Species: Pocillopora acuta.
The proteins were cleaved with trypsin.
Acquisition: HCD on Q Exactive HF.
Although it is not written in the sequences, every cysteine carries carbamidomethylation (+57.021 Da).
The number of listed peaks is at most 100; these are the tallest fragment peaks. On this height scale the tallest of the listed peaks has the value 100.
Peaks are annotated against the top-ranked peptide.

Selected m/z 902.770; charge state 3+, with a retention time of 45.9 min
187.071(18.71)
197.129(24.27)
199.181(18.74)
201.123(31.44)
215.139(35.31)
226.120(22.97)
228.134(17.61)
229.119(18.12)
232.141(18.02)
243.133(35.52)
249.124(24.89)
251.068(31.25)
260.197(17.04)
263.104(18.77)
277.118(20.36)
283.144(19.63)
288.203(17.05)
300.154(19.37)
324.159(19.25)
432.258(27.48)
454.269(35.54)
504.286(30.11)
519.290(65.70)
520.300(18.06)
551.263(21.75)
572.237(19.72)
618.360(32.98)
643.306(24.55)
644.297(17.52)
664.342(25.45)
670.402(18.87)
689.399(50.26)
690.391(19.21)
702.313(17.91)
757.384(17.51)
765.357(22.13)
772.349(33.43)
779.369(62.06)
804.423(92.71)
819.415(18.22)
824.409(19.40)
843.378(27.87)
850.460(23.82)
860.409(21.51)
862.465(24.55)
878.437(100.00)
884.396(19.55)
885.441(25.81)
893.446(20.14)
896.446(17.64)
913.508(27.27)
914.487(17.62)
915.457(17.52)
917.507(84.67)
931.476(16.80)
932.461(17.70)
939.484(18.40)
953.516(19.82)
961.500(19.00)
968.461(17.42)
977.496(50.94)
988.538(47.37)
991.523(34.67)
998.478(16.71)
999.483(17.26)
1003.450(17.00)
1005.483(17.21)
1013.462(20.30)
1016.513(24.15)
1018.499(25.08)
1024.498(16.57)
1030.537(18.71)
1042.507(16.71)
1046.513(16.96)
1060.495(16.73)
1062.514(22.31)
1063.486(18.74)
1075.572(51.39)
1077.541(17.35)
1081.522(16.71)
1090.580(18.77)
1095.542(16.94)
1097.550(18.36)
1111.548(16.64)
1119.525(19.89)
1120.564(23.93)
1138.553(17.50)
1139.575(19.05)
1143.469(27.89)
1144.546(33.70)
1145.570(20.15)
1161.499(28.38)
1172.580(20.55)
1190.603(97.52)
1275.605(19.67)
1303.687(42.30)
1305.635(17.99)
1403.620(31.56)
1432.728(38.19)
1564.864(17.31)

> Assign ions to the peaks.
b2+ (187.071), y2+ (232.141), int. ALD (300.154), y4+ (432.258), y5+ (519.290), b12-H2O++ (572.237), y6+ (618.360), b7+ (643.306), y7+ (689.399), b14++ (702.313), b8+ (772.349), y8+ (804.423), b9+ (843.378), y9+ (917.507), y18++ (932.461), y10+ (988.538), y11+ (1075.572), b12-H2O+ (1143.469), b12+ (1161.499), y12-H2O+ (1172.580), y12+ (1190.603), y13+ (1303.687), b14+ (1403.620), y14+ (1432.728)

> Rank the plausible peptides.
DAADKAAEACGTLEIDSALDAVSSLGR
Certainty: near certain, 99%
Other possibilities: none found

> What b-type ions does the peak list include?
b2, b7, b8, b9, b12 and b14.

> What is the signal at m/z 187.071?
The ion b2+ gives the peak at m/z 187.071; it corresponds to the first 2 residues (DA), charge 1+.

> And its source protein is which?
FERM domain-containing protein (pdam_00014226, A0A3M6UGJ7, Pocillopora damicornis), residues 1049 to 1075; number of other genes with the same peptide: 1.